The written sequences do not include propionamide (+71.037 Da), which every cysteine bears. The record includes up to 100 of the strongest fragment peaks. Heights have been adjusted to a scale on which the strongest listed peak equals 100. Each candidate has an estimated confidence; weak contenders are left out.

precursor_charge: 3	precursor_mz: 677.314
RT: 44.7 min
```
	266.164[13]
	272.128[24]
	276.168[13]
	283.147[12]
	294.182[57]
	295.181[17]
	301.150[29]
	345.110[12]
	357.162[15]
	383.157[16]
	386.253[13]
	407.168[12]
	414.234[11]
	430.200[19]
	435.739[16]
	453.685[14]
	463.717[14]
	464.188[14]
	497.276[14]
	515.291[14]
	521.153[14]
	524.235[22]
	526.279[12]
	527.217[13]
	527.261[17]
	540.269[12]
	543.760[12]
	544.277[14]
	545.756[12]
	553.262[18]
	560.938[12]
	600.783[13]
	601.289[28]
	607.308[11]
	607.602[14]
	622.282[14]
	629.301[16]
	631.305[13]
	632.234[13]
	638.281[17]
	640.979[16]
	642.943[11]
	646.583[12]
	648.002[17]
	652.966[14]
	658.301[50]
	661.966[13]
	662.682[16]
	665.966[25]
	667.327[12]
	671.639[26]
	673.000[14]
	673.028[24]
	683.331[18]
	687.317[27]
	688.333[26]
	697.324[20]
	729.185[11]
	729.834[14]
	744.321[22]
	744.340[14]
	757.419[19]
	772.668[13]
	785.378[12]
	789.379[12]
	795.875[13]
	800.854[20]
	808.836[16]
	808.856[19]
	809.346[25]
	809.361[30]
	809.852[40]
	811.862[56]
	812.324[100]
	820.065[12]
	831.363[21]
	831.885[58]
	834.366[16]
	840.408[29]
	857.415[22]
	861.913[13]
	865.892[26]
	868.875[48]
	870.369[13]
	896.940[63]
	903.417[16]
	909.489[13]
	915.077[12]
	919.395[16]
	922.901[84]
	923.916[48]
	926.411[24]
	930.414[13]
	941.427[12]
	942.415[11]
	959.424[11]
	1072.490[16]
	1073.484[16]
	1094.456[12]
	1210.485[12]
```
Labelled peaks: 276.168 = y2-H2O; 294.182 = y2; 301.150 = b3; 407.168 = b8-NH3(2+); 414.234 = b4; 524.235 = y4; 553.262 = b10(2+); 600.783 = y9(2+); 601.289 = b11-NH3(2+); 638.281 = y5; 658.301 = b6; 671.639 = prec-NH3(3+); 697.324 = b7-H2O; 744.321 = y12(2+); 808.856 = y13(2+); 809.361 = y13(2+) M+1; 812.324 = y6; 868.875 = b15(2+); 922.901 = y15(2+); 941.427 = b9-NH3; 942.415 = b16(2+); 1072.490 = y8; 1073.484 = y8 M+1
Rank 1: GKDIEDGDKFICNDDFK
Chance of being right: 0.99
Mods: only the fixed ones | Molecular formula: C87H132N22O32S | Calculated monoisotopic mass: 2028.9099 Da | Protein's organism: Homo sapiens | Observed mass: 2028.920 Da

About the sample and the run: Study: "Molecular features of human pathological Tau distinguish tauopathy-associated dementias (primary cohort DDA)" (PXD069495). Sample species: Homo sapiens. Recorded for this sample: material: cerebral cortex; clinical group: Alzheimer disease; extract: sarkosyl-insoluble fraction. The protein sample was treated with trypsin for digestion. Acquisition was done on timsTOF Pro.